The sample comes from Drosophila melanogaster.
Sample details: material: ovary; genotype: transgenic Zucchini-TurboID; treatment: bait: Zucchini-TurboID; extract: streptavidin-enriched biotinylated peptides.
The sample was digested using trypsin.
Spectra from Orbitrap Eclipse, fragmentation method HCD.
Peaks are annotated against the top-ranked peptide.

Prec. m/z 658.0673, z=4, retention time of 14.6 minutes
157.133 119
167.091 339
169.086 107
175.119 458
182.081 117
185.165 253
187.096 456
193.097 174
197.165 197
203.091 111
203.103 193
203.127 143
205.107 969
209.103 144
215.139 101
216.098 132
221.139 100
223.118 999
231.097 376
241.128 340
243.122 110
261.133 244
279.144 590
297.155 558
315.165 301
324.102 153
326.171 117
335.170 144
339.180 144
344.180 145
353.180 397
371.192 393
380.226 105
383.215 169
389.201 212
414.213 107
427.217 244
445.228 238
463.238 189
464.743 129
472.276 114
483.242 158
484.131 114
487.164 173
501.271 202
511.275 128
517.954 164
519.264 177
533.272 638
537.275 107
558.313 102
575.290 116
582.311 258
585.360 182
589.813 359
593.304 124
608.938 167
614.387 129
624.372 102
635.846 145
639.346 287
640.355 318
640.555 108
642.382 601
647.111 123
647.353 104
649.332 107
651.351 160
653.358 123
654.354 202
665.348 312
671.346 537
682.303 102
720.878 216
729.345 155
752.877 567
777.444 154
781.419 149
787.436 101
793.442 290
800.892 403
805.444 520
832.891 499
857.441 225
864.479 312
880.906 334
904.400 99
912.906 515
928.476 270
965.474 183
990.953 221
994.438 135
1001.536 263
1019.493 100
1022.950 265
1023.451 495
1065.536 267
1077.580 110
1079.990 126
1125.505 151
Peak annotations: 533.27 = y(9)(2+) | 642.38 = b(6) | 752.88 = y(12)(2+) | 671.35 = y(11)(2+) | 805.44 = b(7) | 912.91 = y(14)(2+) | 832.89 = y(13)(2+) | 1023.45 = y(16)(2+) 13C | 175.12 = y(1) | 800.89 = y(13)-CH4SO(2+) | 589.81 = y(10)(2+) | 880.91 = y(14)-CH4SO(2+) | 665.35 = y(6)-CH4SO | 864.48 = y(8)-CH4SO | 793.44 = y(7)-CH4SO | 639.35 = y(11)-CH4SO(2+) | 928.48 = y(8) | 1065.54 = y(9) | 1022.95 = y(16)(2+) | 1001.54 = y(9)-CH4SO | 582.31 = y(5) | 857.44 = y(7) | 990.95 = y(16)-CH4SO(2+) | 720.88 = y(12)-CH4SO(2+) | 501.27 = y(9)-CH4SO(2+) | 965.47 = b(8) | 585.36 = b(5) | 487.16 = internal C(cam)YY | 383.22 = y(3) | 608.94 = y(14)(3+) | 483.24 = b(8)(2+) | 729.35 = y(6) | 777.44 = a(7) | 1125.51 = b(9) | 344.18 = internal ITE | 994.44 = y(15)(2+) | 464.74 = y(8)(2+) | 614.39 = a(6) | 511.28 = y(4) | 326.17 = internal ITE-H2O | 484.13 = internal YC(cam)C(cam) | 472.28 = b(4) | 414.21 = internal YIH | 682.30 = y(16)(3+) | 624.37 = b(6)-H2O | 787.44 = b(7)-H2O | 904.40 = y(14)-NH3(2+)
Possible sequences:
1. KITELGYC(cam)C(cam)YYIHAKM(ox)AQAHR [near certain]
Mods: carbamidomethylation on C8, carbamidomethylation on C9 and oxidation on M16; Monoisotopic mass: 2628.2400 Da; Species: Drosophila melanogaster; Observed mass: 2628.240 Da